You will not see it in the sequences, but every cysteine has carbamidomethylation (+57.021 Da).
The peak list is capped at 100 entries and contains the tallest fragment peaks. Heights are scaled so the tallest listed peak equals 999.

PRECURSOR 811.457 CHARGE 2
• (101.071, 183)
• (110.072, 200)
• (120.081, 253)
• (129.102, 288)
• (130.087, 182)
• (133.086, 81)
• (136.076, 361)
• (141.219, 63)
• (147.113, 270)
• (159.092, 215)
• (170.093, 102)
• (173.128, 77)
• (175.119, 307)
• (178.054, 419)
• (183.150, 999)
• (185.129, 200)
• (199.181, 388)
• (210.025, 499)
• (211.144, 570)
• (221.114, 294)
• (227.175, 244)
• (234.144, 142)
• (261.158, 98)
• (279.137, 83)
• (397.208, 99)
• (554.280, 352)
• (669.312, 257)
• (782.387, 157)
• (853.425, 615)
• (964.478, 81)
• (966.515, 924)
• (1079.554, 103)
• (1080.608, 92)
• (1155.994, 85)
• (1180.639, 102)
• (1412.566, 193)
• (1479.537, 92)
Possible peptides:
* LLGASTIIAIDGNAHR (prob. 0.99)
Modified residues: none
Bond coverage: 8 of 15
Precursor neutral mass: 1620.899 Da
Order not shown by the fragments: G3-S5, T6-I7, G12-H15
Fragment assignments: 110.07 is imm. H, 175.12 is y1+, 199.18 is a2+, 227.18 is b2+, 554.28 is y5+, 669.31 is y6+, 782.39 is y7+, 853.43 is y8+, 966.52 is y9+, 1180.64 is y11+

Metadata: Enzyme: trypsin. The mass spectrometer used for acquisition was Orbitrap Fusion. Where isotope peaks gave a fragment's charge, it was converted to its singly charged m/z.